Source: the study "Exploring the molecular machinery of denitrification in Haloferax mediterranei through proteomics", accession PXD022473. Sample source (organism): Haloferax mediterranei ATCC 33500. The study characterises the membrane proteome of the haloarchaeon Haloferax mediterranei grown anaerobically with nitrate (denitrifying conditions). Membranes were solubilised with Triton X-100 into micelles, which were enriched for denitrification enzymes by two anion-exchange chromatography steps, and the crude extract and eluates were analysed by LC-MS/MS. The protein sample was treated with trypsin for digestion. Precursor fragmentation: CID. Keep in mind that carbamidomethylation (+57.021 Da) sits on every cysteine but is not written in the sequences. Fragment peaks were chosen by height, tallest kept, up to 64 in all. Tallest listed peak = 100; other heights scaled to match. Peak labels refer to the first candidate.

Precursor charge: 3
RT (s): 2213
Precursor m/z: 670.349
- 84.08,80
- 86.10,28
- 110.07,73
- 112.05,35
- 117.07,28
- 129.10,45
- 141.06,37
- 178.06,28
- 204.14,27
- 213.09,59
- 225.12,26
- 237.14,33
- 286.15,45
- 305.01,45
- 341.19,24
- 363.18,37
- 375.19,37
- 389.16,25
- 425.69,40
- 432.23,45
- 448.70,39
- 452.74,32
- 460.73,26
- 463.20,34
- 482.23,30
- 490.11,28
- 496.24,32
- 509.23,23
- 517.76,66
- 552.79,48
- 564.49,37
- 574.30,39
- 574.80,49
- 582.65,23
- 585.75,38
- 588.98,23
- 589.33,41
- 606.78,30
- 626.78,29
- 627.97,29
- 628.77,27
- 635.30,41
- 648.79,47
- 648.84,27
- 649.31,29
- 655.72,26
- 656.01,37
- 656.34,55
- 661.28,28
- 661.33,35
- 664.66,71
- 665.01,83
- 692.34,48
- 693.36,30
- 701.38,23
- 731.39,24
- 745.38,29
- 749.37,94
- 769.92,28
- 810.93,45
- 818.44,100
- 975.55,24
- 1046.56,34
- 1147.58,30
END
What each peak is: y2 204.14 | y3 341.19 | y6 692.34 | y7 749.37 | y7(2+) 375.19 | y9 975.55 | y10 1046.56 | y13(2+) 701.38 | y14(2+) 769.92 | y15(2+) 818.44 | b7(2+) 425.69 | b8(2+) 482.23 | b9(2+) 517.76 | b10 1147.58 | b10(2+) 574.30 | y1-H2O 129.10 | prec-NH3(3+) 664.66 | Imm-K-NH3 84.08 | Imm-L/I 86.10 | Imm-H 110.07 | b10(2+) M+1 574.80
Leading candidate: (carb)-SDKPHQNLAIIGHVDHGK (weak) or SDK(carb)PHQNLAIIGHVDHGK (very weak)
The peaks do not settle the modification site.